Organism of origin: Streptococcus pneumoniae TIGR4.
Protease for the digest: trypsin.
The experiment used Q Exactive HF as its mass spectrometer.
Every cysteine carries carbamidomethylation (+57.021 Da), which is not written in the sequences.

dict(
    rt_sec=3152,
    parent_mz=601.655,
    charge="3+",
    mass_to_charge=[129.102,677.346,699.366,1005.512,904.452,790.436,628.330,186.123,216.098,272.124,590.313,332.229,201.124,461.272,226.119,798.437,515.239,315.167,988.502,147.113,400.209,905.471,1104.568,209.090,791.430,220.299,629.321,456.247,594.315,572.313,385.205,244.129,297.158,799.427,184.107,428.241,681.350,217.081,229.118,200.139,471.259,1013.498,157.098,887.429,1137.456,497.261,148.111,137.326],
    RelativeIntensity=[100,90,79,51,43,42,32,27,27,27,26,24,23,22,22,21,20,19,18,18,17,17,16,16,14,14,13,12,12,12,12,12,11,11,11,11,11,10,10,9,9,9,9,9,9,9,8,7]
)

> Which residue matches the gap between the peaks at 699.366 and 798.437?
The residue matching the gap of 99.071 is valine (V), residue mass 99.068.

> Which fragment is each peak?
147.113: y1+ +K, 332.229: y3+ +GK, 461.272: y4+ +E, 590.313: y5+ +E, 677.346: y6+ +S, 790.436: y7+ +L, 1005.512: y9+ +TN, 244.129: b2+ +DK, 515.239: b5+ +GVD, 628.330: b6+ +L, 699.366: b7+ +A, 798.437: b8+ +V, 129.102: y1-H2O+, 988.502: y9-NH3+, 226.119: b2-H2O+, 681.350: b7-H2O+, 157.098: int GV, 186.123: int KG, 201.124: int VT, 216.098: int TN, 217.081: int SE, 229.118: int DL, 272.124: int GVD, 297.158: int VTN-H2O, 315.167: int VTN, 385.205: int GVDL

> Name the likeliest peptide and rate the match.
DKGVDLAVTNLSEEGKK
Assignment confidence: 0.99
Could also be: none

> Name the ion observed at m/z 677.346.
The m/z 677.346 peak is y6+, meaning the last 6 residues (SEEGKK), charge 1+.